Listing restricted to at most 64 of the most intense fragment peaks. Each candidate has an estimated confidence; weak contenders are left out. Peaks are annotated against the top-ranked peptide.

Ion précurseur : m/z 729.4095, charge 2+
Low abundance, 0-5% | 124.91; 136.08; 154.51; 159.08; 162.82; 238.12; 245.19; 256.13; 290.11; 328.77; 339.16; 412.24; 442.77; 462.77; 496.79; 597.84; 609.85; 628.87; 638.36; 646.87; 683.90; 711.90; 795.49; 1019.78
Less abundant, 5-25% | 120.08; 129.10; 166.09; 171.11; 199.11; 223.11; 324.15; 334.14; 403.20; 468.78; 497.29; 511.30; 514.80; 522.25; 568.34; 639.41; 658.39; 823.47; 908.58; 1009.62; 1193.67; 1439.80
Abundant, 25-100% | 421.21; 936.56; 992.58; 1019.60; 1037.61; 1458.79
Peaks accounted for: {"166.09": "y1 +F", "223.11": "y2 +G", "324.15": "y3 +T", "421.21": "y4 +P", "522.25": "y5 +T", "823.47": "b7", "412.24": "b7²⁺", "936.56": "b8 +L", "468.78": "b8²⁺", "1037.61": "b9 +T", "646.87": "b12²⁺ +PTG", "403.20": "y4-H2O", "1019.60": "b9-H2O", "609.85": "b11-NH3²⁺", "638.36": "b12-NH3²⁺", "1009.62": "a9", "159.08": "TG internal", "171.11": "TP-CO internal", "199.11": "TP internal", "238.12": "PTG-H2O internal", "256.13": "PTG internal", "120.08": "immonium F"}
Top candidate: KPRDLNVLTPTGF
Conf.: 99%
Molecular formula: C66H108N18O19 | Mass error: +0.4 ppm | Intensity explained: 68% | Cleavages seen: 6 of 12 | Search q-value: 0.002 | Protein match: Putative monooxygenase p33MONOX (KIAA1191, Q96A73) | Organism: Homo sapiens | Stretches of unproven order: K1-V7

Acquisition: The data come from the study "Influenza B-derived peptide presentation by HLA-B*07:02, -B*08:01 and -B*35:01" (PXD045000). The sample originates from Homo sapiens. Experimental condition: strain: C1R.B*07:02; material: B-lymphoblastoid cells; genotype: transfected with HLA-B*07:02; treatment: uninfected; extract: HLA class I peptides immunopurified with W6/32 antibody; fraction: pool 3. Protease treatment was omitted before the peptides were measured. The experiment used Q Exactive as its mass spectrometer.